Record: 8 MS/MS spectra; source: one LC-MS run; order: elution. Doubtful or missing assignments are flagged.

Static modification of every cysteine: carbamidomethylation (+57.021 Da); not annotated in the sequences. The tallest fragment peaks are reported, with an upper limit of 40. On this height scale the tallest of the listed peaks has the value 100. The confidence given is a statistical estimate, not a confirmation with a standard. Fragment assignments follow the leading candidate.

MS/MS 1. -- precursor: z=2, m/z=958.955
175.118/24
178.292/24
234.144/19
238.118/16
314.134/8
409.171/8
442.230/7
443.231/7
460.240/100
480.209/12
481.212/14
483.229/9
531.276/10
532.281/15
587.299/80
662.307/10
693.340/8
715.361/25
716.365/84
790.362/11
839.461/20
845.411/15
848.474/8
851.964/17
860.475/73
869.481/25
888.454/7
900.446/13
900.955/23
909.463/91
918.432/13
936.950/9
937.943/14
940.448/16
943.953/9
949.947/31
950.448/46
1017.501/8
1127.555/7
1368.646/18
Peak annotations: {"y_1 +R": 175.118, "y_6": 662.307, "y_8 +GA": 790.362, "y_9 +Q": 918.432, "y_10 +V": 1017.501, "y_11++ +R": 587.299, "y_13++ +PD": 693.340, "b_11": 1127.555, "y_13-NH3": 1368.646, "p-H2O++": 949.947, "p-NH3++": 950.448, "internal NPDR": 483.229}
Call: SAASTNPDRVQGAGGQNMR [90%]
Mods: none; Matched intensity: 28%; Cleavages seen: 7 of 18

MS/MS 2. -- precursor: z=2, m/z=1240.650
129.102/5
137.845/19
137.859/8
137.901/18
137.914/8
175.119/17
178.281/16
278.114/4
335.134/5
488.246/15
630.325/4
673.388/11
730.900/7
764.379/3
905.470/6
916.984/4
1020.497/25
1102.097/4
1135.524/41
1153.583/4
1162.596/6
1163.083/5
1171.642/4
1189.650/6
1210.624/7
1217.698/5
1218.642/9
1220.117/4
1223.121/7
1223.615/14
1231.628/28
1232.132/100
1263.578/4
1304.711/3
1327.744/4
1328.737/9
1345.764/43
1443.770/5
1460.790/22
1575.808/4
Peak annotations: {"y_1 +R": 175.119, "y_4 +PSE": 488.246, "y_10": 1217.698, "y_11 +Q": 1345.764, "y_11++": 673.388, "y_12 +D": 1460.790, "y_12++": 730.900, "y_13 +D": 1575.808, "y_15++ +KE": 916.984, "y_19++": 1102.097, "b_2 +NY": 278.114, "b_3 +G": 335.134, "b_8": 905.470, "b_9 +D": 1020.497, "b_10 +D": 1135.524, "b_11 +Q": 1263.578, "b_20++": 1153.583, "y_6-NH3": 764.379, "y_11-H2O": 1327.744, "y_11-NH3": 1328.737, "y_12-NH3": 1443.770, "b_6-H2O": 630.325, "p-H2O++": 1231.628, "p-NH3++": 1232.132}
Call: NYGITVKEDDQPLLIHRPSER [90%]
Mods: none; Matched intensity: 73%; Cleavages seen: 9 of 20

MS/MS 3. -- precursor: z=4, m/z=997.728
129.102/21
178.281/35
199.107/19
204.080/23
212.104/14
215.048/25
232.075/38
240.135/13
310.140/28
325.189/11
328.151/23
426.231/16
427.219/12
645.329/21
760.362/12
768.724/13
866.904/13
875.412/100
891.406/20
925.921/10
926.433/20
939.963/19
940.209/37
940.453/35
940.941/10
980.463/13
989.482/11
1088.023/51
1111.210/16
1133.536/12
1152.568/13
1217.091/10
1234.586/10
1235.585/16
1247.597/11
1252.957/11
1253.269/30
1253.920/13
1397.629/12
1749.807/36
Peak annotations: {"y_5": 645.329, "y_6 +D": 760.362, "y_7 +M": 891.406, "y_9 +NK": 1133.536, "y_10 +T": 1234.586, "y_11 +Y": 1397.629, "y_15": 1749.807, "y_15++": 875.412, "y_16++ +T": 925.921, "y_19++ +PNI": 1088.023, "y_33+++": 1252.957, "y_33++++": 939.963, "b_2 +AC": 232.075, "b_22++": 1217.091, "y_15-NH3++": 866.904, "a_2": 204.080, "internal PT": 199.107, "internal PN": 212.104, "internal PTE-H2O": 310.140, "internal PNI": 325.189, "internal PTE": 328.151, "internal PNIT": 426.231, "internal PTEV": 427.219, "y_33++++ isotope": 940.209, "y_33++++ 2nd isotope": 940.453, "y_10 isotope": 1235.585}
Call: ACPTEVNDNLNQTVEKPNITPPASYTNKMDEVQNR [90%]
Mods: only the fixed ones; Matched intensity: 71%; Cleavages seen: 11 of 34

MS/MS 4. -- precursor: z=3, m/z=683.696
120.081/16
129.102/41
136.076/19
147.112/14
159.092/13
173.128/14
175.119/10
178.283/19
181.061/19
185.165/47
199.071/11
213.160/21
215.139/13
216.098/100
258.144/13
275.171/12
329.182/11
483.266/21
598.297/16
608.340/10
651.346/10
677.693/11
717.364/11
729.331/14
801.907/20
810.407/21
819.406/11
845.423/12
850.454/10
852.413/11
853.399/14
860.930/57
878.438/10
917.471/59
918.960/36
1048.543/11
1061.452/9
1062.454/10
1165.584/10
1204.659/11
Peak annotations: {"y_1 +K": 147.112, "y_2 +Q": 275.171, "y_8": 878.438, "y_10 +AV": 1048.543, "y_15++": 801.907, "y_16++ +S": 845.423, "y_17++ +F": 918.960, "b_2 +IV": 213.160, "y_1-H2O": 129.102, "y_2-NH3": 258.144, "a_2": 185.165, "p-H2O+++": 677.693, "internal EAK": 329.182, "immonium F": 120.081}
Call: IVFSPEEAKAVSSQMIGQK [90%]
Mods: none; Matched intensity: 35%; Cleavages seen: 7 of 18
Probable co-eluting peptide: TPMSVLQQTGGSMMDGPGPR, charge 3, m/z 682.99; its peaks: y_1 175.119, y_5 483.266, y_6 598.297, y_7 729.331, y_11 1061.452

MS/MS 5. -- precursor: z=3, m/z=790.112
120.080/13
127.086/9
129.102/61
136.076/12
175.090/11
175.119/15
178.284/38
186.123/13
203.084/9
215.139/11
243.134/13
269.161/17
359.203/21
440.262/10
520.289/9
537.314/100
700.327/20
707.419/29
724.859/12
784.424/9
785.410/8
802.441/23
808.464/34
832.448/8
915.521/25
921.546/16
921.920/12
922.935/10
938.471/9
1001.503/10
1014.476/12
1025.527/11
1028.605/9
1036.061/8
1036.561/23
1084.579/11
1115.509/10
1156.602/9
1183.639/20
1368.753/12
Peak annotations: {"y_1 +R": 175.119, "y_7": 802.441, "y_8 +I": 915.521, "y_9 +L": 1028.605, "y_7-NH3": 785.410, "y_12-H2O": 1368.753, "b_15-H2O++": 832.448, "p-NH3+++": 784.424}
Call: GLKVQTQLNTEQLIDDVVAKR [60%]; or something else [40%]
Probable co-eluting peptide: AMTKDNNLLGKFDLTGIPPAPR, charge 3, m/z 790.43; its peaks: b_2 203.084, y_4 440.262, y_5 537.314, y_7 707.419, y_8 808.464, y_9 921.546, b_9 1001.503

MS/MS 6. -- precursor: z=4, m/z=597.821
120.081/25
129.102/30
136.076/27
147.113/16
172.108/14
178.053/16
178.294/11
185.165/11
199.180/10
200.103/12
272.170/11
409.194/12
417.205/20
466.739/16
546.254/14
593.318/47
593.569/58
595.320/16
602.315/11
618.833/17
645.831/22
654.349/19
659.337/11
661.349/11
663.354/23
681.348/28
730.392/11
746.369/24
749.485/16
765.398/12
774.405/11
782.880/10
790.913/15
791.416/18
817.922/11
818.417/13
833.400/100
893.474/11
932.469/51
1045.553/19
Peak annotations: {"y_1 +K": 147.113, "y_3 +MM": 409.194, "y_4 +H": 546.254, "y_5 +L": 659.337, "y_6 +S": 746.369, "y_7 +S": 833.400, "y_7++": 417.205, "y_8 +V": 932.469, "y_8++": 466.739, "y_9 +L": 1045.553, "y_11++ +SA": 602.315, "y_12++ +S": 645.831, "y_13++ +A": 681.348, "y_15++ +SV": 774.405, "y_16++ +S": 817.922, "y_21+++": 730.392, "b_2 +QA": 200.103, "y_1-H2O": 129.102, "y_15-H2O++": 765.398, "b_14-H2O++": 663.354, "a_2": 172.108, "p-NH3++++": 593.569, "y_16++ isotope": 818.417}
Call: QAIVDKVSSVASSALVSSLHMMK [99%]
Mods: none; Matched intensity: 65%; Cleavages seen: 14 of 22

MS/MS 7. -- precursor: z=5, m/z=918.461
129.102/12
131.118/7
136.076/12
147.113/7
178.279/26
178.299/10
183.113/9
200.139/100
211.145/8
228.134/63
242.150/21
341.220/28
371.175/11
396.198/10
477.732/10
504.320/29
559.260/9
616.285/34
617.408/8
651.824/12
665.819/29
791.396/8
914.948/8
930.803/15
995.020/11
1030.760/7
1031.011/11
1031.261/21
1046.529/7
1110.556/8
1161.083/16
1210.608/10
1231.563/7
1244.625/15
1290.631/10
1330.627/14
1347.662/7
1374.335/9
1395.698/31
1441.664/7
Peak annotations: {"y_1 +K": 147.113, "y_4 +PFI": 504.320, "y_5 +L": 617.408, "y_18++": 1110.556, "y_19++ +T": 1161.083, "y_20++ +V": 1210.608, "y_21++ +C": 1290.631, "y_23++ +PL": 1395.698, "y_23+++": 930.803, "b_2 +NI": 228.134, "b_3 +I": 341.220, "y_1-H2O": 129.102, "a_2": 200.139, "internal PL": 211.145, "internal IQ": 242.150, "internal PLC": 371.175, "immonium Y": 136.076}
Call: NIIQPPSCVLHYYNVPLCVTEETFTKLCNDHEVLPFIK [90%]
Mods: only the fixed ones; Matched intensity: 57%; Cleavages seen: 10 of 37

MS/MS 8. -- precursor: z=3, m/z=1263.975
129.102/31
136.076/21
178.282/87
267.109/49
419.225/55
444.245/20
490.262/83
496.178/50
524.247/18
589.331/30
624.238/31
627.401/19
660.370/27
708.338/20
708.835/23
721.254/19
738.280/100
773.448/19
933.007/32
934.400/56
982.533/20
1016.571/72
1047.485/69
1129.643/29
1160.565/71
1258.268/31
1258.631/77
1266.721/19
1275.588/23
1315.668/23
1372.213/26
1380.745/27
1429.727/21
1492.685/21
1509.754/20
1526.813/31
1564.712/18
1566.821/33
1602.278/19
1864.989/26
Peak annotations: {"y_4": 419.225, "y_5 +A": 490.262, "y_6 +V": 589.331, "y_7 +A": 660.370, "y_8 +L": 773.448, "y_11 +GSV": 1016.571, "y_12 +I": 1129.643, "y_13 +H": 1266.721, "y_14 +N": 1380.745, "y_15 +W": 1566.821, "y_18 +GIQ": 1864.989, "y_18++": 933.007, "y_19++ +V": 982.533, "y_25++": 1315.668, "y_26++ +I": 1372.213, "y_29++ +PVL": 1526.813, "b_2 +HE": 267.109, "b_4 +ND": 496.178, "b_5 +Q": 624.238, "b_6 +N": 738.280, "b_8 +PV": 934.400, "b_9 +L": 1047.485, "b_9++": 524.247, "b_10 +I": 1160.565, "b_11 +D": 1275.588, "b_14 +TGM": 1564.712, "y_1-H2O": 129.102, "b_6-NH3": 721.254, "b_13-H2O++": 708.338, "immonium Y": 136.076, "b_13-H2O++ isotope": 708.835}
Call: HENDQNPVLIDTGMYVVGIQWNHIGSVLAVAGSQK [99%]
Mods: none; Matched intensity: 79%; Cleavages seen: 21 of 34

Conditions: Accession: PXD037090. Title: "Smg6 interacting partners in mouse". Organism(s): Mus musculus. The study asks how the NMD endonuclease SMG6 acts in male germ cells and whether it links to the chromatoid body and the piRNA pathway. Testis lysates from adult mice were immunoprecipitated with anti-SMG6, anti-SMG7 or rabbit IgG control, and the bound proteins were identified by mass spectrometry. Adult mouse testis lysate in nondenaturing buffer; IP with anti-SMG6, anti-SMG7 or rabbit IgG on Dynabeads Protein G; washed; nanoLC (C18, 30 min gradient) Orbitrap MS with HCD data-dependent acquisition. The sample: material: chromatoid body from testis; genotype: Smg6 germ-cell conditional knockout (Ngn3-Cre); extract: DDX4 immunoprecipitation (chromatoid body isolation). The peptides result from digestion with trypsin. Acquisition details: instrument LTQ Orbitrap Elite, fragmentation HCD.